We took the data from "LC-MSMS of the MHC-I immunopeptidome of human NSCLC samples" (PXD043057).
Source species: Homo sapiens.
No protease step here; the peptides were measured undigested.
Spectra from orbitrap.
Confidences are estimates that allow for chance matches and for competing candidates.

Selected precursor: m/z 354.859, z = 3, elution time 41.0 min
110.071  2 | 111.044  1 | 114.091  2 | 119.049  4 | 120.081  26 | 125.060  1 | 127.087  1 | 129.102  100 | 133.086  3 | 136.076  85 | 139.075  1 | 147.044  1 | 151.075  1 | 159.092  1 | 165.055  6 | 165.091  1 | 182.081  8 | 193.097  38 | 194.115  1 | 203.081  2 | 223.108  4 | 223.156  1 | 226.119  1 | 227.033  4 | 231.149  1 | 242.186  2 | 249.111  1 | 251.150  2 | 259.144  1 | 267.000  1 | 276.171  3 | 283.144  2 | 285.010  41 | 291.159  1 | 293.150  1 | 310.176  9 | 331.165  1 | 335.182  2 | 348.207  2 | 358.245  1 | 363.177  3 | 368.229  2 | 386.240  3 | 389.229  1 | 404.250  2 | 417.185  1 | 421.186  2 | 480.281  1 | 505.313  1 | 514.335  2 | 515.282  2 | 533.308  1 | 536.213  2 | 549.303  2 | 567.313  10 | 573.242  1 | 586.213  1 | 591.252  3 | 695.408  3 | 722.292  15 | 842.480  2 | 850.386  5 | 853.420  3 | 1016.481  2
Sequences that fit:
1. GYFKSGLKY 0.99
Mods: none; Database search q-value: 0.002; Precursor neutral mass: 1061.555 Da; Stretches of unproven order: G1-Y2, G6-L7
Ions assigned:
120.081	imm F
136.076	imm Y
182.081	y1
193.097	a2
203.081	b2-H2O
242.186	internal LK
276.171	internal FK
283.144	b5-H2O²⁺
293.150	y2-NH3
310.176	y2
348.207	y6²⁺
386.240	internal KSGL
480.281	y4
549.303	y5-H2O
567.313	y5
695.408	y6
842.480	y7